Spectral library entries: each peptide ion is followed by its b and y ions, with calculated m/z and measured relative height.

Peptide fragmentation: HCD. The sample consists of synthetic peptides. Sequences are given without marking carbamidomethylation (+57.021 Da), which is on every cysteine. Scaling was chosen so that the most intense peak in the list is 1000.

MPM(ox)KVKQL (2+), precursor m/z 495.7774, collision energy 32
[132.102, 38] (y1)
[229.101, 44] (b2)
[260.160, 86] (y2)
[366.201, 14] (b6 2+)
[376.136, 21] (b3)
[381.731, 41] (y6 2+)
[388.255, 115] (y3)
[430.257, 1000] (y7 2+)
[504.231, 37] (b4)
[603.299, 70] (b5)
[615.419, 134] (y5)
[731.394, 33] (b6)
[762.454, 132] (y6)
[859.507, 221] (y7)

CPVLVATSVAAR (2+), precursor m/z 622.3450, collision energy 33
[175.119, 102] (y1)
[246.156, 25] (y2)
[258.091, 151] (b2)
[317.193, 28] (y3)
[357.159, 1000] (b3)
[416.262, 35] (y4)
[470.243, 271] (b4)
[503.294, 93] (y5)
[542.330, 49] (y11 2+)
[569.312, 78] (b5)
[604.341, 248] (y6)
[640.349, 20] (b6)
[675.378, 713] (y7)
[774.447, 794] (y8)
[887.531, 534] (y9)
[986.599, 197] (y10)
[1083.652, 23] (y11)

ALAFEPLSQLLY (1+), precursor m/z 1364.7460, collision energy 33
[185.128, 223] (b2)
[256.166, 650] (b3)
[295.165, 54] (y2)
[403.234, 267] (b4)
[532.277, 626] (b5)
[536.308, 49] (y4)
[623.340, 110] (y5)
[629.329, 340] (b6)
[742.413, 419] (b7)
[829.445, 282] (b8)
[833.477, 1000] (y7)
[957.504, 471] (b9)
[1070.588, 404] (b10)
[1183.672, 39] (b11)